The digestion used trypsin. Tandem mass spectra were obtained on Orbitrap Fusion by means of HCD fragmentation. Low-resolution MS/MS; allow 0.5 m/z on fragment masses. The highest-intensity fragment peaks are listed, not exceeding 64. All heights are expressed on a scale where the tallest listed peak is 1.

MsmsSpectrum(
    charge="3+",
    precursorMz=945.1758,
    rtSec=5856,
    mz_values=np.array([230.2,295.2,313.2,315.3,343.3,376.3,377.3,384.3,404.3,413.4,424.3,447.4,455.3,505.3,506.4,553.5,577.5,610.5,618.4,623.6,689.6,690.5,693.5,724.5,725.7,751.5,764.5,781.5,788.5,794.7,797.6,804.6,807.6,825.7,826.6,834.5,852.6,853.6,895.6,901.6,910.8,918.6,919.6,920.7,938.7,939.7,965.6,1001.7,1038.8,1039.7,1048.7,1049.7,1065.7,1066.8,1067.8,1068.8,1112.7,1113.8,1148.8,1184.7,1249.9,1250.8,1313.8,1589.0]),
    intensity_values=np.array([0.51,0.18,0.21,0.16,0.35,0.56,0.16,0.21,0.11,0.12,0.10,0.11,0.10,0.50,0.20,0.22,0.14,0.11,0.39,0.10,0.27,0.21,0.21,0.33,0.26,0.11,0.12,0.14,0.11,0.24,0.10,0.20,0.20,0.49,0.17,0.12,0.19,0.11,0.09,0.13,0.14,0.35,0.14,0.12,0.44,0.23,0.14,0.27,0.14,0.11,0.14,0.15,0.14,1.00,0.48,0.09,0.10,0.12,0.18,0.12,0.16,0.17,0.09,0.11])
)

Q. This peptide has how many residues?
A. A total of 22 residues.

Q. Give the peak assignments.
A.
- 376.3: y1 +K[TMT6plex]
- 505.3: y2 +E
- 618.4: y3 +I
- 689.6: y4 +A
- 804.6: y5 +D
- 918.6: y6 +N
- 1065.7: y7 +M[Oxidation]
- 1313.8: y9 +TF
- 1112.7: y18++
- 343.3: b1 +[TMT6plex]-L
- 553.5: b3 +PI
- 610.5: b4 +G
- 724.5: b5 +N
- 825.7: b6 +T
- 413.4: b6++
- 938.7: b7 +I
- 1066.8: b8 +Q
- 1250.8: b10 +PS
- 901.6: y6-NH3
- 807.6: b6-H2O
- 1049.7: b8-NH3
- 315.3: a1
- 797.6: a6
- 1038.8: a8
- 1048.7: b8-H2O or y7-NH3
- 377.3: y1 isotope
- 506.4: y2 isotope
- 826.6: b6 isotope
- 919.6: y6 isotope
- 939.7: b7 isotope
- 1067.8: b8 isotope

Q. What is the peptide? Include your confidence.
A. [TMT6plex]-LPIGNTIQPSQAATFM[Oxidation]NDAIEK[TMT6plex]
Conf.: 99%

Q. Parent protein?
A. U4/U6 small nuclear ribonucleoprotein Prp3 (PRPF3, O43395), residues 181 to 202.